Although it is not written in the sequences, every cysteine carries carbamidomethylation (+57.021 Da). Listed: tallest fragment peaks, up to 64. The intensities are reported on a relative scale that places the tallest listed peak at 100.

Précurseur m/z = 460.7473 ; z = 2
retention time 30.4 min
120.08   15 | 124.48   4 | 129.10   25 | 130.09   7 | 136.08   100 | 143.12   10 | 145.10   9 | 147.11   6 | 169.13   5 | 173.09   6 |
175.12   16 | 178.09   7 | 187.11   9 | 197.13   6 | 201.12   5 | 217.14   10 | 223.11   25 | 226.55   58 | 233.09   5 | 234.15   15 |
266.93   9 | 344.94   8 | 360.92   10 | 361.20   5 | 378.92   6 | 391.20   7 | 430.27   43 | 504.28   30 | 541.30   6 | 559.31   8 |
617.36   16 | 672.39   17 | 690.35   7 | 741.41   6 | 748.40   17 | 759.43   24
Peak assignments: 175.12: y1 +R; 391.20: y3 +TD; 504.28: y4 +I; 617.36: y5 +I; 748.40: y6 +M; 173.09: b2 +AT; 145.10: a2
Best hit: ATMIITDR
Confidence: 75%
Close rivals: ATMLITDR (prob. 25%)
Neutral mass: 919.480 Da

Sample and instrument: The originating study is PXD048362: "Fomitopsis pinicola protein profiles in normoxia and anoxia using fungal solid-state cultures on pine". The biological material was derived from Fomitopsis pinicola. Proteolysis was carried out with trypsin. Recorded on Orbitrap Exploris 480.